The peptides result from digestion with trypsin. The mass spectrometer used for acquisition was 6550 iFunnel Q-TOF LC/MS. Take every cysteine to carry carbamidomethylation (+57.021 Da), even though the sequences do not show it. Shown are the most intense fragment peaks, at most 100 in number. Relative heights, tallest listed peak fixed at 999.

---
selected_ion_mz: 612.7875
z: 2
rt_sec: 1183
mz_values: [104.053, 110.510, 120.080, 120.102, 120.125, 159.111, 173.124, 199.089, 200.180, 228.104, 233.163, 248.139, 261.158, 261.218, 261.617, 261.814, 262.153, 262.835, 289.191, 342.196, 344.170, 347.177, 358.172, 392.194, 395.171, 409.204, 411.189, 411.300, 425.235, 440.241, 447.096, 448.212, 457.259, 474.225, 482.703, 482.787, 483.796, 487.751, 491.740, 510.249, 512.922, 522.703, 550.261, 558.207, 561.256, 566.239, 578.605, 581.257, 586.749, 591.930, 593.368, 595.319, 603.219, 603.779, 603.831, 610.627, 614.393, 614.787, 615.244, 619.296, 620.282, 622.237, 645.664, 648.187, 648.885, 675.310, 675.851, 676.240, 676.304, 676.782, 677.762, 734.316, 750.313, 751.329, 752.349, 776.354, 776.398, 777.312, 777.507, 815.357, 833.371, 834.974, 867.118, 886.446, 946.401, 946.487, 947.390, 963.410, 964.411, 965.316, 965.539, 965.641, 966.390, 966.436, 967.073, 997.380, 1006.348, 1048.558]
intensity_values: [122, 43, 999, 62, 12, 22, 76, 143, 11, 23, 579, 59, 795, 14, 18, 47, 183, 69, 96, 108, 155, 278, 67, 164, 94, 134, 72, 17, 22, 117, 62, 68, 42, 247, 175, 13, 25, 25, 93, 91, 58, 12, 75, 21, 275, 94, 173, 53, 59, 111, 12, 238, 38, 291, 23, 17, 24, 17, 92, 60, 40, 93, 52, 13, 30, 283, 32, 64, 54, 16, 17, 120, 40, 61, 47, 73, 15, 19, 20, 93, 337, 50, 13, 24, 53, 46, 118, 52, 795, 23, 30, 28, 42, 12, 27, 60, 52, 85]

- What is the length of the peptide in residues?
  It contains 11 residues.

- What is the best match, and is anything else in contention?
  FLMGTNSPDSR
P(correct): 99%

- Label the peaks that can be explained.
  {"104.053": "imm. M", "120.080": "imm. F", "233.163": "a2", "261.158": "b2", "262.153": "y2", "392.194": "b3", "474.225": "y4", "482.703": "y9^2+", "550.261": "b5", "561.256": "y5", "603.779": "p-H2O^2+", "675.310": "y6", "734.316": "b7-NH3", "751.329": "b7", "776.354": "y7", "815.357": "y8-H2O", "833.371": "y8", "946.401": "b9-NH3", "947.390": "y9-NH3", "963.410": "b9", "964.411": "y9"}